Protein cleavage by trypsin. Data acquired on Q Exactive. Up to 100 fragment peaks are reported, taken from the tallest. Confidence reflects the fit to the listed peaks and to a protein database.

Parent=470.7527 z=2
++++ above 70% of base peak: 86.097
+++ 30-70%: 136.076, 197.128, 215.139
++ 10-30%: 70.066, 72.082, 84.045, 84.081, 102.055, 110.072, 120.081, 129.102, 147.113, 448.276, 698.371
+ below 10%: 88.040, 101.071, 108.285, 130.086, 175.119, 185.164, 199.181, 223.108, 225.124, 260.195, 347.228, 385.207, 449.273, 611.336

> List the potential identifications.
1) ELSYTSIK 99%

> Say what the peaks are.
84.045 (imm(E-H2O)), 84.081 (imm(K-NH3)), 86.097 (imm(L/I)), 102.055 (a1), 129.102 (y1-H2O), 130.086 (y1-NH3), 136.076 (imm(Y)), 147.113 (y1), 215.139 (a2), 225.124 (b2-H2O), 260.195 (y2), 347.228 (y3), 448.276 (y4), 611.336 (y5), 698.371 (y6)

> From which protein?
Uncharacterized protein (PHATRDRAFT_49764, B7GBT9, Phaeodactylum tricornutum), residues 71 to 78 (not unique: other genes encoding it, 4).